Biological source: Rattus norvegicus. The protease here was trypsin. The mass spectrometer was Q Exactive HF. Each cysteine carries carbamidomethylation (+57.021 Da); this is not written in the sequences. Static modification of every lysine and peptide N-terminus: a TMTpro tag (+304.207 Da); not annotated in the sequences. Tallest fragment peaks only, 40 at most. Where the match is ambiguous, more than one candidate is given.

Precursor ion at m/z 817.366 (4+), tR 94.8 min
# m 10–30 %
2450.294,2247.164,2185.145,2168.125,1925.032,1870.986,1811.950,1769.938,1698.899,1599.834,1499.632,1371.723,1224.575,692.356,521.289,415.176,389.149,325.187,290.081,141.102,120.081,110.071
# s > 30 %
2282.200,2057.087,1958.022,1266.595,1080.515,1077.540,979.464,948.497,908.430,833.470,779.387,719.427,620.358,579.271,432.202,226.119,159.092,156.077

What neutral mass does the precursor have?
(m/z − 1.00728) × 4 = 3265.435 Da.

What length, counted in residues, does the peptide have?
The peptide is 24 residues long.

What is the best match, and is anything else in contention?
ESVVNDEM(ox)CDICEVWTAESLFPCR (very strong)

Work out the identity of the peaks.
120.081 (imm. F); 159.092 (imm. W); 290.081 (int(CE)); 389.149 (int(CDI)); 415.176 (y3-NH3); 432.202 (y3); 521.289 (b2); 579.271 (y4); 620.358 (b3); 692.356 (y5); 719.427 (b4); 779.387 (y6); 833.470 (b5); 908.430 (y7); 948.497 (b6); 979.464 (y8); 1077.540 (b7); 1080.515 (y9); 1224.575 (b8); 1266.595 (y10); 1499.632 (b10)

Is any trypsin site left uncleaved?
Zero.